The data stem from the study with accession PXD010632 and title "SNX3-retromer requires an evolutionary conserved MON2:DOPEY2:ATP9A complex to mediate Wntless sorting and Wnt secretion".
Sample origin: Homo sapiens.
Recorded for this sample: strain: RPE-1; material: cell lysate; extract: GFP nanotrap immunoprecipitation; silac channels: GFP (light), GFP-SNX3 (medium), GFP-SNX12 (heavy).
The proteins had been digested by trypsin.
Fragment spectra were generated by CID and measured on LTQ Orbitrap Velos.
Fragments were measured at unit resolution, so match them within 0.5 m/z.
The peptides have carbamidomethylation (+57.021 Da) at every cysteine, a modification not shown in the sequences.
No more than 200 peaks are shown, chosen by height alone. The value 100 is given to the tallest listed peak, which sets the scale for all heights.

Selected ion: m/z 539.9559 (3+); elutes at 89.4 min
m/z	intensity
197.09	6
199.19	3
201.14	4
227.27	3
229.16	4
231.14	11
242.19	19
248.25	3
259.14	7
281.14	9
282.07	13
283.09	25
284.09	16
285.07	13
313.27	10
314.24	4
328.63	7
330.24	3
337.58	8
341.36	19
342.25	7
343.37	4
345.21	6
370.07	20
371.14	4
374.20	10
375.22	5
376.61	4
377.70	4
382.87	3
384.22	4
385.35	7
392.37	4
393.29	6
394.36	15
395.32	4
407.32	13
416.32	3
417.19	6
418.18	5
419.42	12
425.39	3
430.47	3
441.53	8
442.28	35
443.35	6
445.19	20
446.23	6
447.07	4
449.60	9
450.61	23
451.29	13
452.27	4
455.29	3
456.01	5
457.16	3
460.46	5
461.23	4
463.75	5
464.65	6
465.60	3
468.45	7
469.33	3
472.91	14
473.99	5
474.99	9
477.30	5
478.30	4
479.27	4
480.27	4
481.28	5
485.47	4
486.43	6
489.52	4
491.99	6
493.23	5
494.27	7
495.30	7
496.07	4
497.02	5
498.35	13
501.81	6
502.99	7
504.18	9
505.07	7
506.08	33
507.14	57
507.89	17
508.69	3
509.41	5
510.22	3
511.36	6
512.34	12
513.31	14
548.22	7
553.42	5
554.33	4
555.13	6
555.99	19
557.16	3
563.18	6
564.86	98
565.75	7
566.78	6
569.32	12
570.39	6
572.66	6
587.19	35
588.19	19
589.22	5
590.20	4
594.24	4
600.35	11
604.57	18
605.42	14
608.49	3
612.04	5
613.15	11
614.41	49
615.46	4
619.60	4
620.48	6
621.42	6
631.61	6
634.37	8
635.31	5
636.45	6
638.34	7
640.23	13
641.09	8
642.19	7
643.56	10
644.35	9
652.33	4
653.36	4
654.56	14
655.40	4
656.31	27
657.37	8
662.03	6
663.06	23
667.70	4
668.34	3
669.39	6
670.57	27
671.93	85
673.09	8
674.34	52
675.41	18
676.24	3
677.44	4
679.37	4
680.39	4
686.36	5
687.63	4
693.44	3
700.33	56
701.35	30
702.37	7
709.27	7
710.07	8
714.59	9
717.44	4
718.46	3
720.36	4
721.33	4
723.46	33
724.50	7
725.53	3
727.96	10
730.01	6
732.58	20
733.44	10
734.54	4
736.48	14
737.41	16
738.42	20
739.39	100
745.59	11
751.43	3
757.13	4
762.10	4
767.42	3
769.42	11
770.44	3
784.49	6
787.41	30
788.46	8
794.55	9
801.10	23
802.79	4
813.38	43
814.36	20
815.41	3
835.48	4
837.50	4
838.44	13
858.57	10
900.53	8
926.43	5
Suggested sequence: QFDVDILISGHTHK[Label:13C(6)15N(2)] [0.99]
Modifications: a heavy SILAC label on K14; Formula: C66[13C]6H112N18[15N]2O22; Monoisotopic mass: 1616.8402 Da; Matched intensity: 29%; Bonds covered: 10 of 13; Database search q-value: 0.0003; Observed mass: 1616.846 Da; Stretches of unproven order: G10-H13
Assignments: 394.36 is y7++, 472.91 is b8++, 507.14 is y9++, 564.86 is y10++, 569.32 is y5-H2O, 570.39 is y5-H2O isotope, 587.19 is y5, 614.41 is y11++, 671.93 is y12++, 674.34 is y6, 675.41 is y6 isotope, 700.33 is b6-H2O, 701.35 is b6-H2O isotope, 723.46 is b13-H2O++, 732.58 is b13++, 745.59 is y13++, 787.41 is y7, 788.46 is y7 isotope, 900.53 is y8